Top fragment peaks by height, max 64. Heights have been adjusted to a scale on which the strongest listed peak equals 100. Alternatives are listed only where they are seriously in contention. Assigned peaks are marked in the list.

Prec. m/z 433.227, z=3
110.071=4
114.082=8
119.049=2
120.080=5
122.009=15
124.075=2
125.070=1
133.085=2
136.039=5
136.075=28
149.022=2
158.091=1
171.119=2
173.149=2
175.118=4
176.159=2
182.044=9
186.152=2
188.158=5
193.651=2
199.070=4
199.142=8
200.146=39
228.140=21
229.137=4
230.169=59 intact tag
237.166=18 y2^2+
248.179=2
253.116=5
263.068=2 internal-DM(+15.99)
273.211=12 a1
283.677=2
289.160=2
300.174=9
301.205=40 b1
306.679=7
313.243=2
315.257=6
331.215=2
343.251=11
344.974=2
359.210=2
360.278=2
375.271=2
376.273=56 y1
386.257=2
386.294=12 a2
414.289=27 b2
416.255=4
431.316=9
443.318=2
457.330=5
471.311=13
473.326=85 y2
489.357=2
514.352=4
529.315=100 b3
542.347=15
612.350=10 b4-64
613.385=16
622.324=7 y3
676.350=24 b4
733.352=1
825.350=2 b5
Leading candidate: (+229.16)-AIDM(+15.99)C(+45.99)PK(+229.16)
Posterior probability: 0.99
Next best: none
Mods: a TMT 6/10/11-plex tag on the N-terminus, oxidation on M4, methylthio (MMTS) blocking on C5 and a TMT 6/10/11-plex tag on K7
Monoisotopic mass: 1296.6646 Da
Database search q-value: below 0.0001
Order not fixed by the main ion series: none

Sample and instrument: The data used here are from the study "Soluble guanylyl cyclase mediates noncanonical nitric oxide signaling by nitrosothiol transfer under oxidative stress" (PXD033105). The study covers Mus musculus and Rattus norvegicus. The digesting enzyme was trypsin. The measurements were made on Q Exactive HF.